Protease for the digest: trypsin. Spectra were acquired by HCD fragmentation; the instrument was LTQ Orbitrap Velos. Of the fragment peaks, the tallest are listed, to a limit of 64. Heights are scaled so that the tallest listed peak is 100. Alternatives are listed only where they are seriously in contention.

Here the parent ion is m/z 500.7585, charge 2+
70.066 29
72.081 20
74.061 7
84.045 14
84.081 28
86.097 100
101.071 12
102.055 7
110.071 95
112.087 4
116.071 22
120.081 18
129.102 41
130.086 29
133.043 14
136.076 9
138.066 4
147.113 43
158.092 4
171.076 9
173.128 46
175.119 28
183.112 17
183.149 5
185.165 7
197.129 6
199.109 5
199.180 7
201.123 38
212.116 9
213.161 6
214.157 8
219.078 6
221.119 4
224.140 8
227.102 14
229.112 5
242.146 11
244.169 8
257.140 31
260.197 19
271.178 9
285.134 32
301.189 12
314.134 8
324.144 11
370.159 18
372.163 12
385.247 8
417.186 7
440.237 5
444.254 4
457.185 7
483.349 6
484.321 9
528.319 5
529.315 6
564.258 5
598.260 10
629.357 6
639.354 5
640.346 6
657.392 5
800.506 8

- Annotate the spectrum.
  y1 = 147.113 | y2 = 260.197 | y5 = 629.357 | b2 = 285.134 | b3 = 372.163 | b5 = 598.260 | y1-H2O = 129.102 | y1-NH3 = 130.086 | y3-H2O = 385.247 | a2 = 257.140 | PE-CO internal = 199.109 | PE internal = 227.102 | SPE internal = 314.134 | PEE[Methyl] internal = 370.159 | imm(P) = 70.066 | imm(E-H2O) = 84.045 | imm(K-NH3) = 84.081 | imm(L/I) = 86.097 | imm(E) = 102.055 | imm(H) = 110.071 | imm(F) = 120.081

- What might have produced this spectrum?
  HFSPEE[Methyl]LK
Conf.: 0.85

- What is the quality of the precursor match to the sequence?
  Theoretical m/z = 500.7585, thus error = -0.1 ppm.

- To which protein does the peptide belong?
  Alpha-crystallin B chain (Cryab, P23927), residues 83 to 90.

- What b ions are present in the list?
  b2, b3 and b5.

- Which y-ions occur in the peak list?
  y1, y2 and y5.